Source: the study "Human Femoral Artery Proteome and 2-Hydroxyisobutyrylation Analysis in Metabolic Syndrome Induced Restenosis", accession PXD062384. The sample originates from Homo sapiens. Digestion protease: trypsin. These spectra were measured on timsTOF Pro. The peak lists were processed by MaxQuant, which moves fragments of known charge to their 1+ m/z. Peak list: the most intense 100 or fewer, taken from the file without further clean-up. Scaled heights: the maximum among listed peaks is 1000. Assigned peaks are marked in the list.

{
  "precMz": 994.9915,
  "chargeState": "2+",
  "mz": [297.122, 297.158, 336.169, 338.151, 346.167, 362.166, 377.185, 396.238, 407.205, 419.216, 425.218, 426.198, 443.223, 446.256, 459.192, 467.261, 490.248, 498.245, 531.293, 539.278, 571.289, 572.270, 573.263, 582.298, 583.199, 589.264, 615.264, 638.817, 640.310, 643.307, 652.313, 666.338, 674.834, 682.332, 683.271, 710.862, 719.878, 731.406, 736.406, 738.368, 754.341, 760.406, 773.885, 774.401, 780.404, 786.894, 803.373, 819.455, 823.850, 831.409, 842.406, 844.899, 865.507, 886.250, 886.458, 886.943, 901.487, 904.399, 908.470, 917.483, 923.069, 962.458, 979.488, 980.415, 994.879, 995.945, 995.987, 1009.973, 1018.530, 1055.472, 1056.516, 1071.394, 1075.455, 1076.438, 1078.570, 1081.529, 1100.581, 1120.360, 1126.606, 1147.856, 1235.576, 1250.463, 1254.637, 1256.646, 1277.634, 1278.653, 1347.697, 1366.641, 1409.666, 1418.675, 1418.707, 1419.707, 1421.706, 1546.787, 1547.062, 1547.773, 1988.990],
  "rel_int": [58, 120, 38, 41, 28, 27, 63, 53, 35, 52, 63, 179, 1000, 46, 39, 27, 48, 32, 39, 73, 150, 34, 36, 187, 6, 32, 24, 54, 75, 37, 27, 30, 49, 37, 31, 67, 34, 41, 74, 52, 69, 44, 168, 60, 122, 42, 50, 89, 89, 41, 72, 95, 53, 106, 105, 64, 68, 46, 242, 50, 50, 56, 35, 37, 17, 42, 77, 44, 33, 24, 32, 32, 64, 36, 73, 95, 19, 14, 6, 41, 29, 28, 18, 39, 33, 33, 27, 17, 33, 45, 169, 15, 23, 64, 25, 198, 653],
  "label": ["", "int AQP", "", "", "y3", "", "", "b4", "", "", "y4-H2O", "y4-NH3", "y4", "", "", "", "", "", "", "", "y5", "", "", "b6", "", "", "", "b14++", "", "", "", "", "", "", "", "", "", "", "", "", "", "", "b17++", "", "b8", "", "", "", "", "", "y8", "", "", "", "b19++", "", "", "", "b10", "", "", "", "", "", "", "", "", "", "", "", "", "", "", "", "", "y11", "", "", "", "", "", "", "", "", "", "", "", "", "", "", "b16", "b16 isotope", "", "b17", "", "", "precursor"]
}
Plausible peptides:
#1 ARPAADPTGAPAAEAAQPQAQ	90%
Modifications: none
Calculated monoisotopic mass: 1987.9712 Da
Matched intensity: 50%
Bonds covered: 10 of 20
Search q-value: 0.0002
Protein: Perilipin-4 (PLIN4, Q96Q06)
Location: 45-65
Peptide ends: one end was not made by the enzyme
Residues whose order the peaks leave open: A1-A4, A5-D6, P7-T8, G9-A10, P11-A13, A20-Q21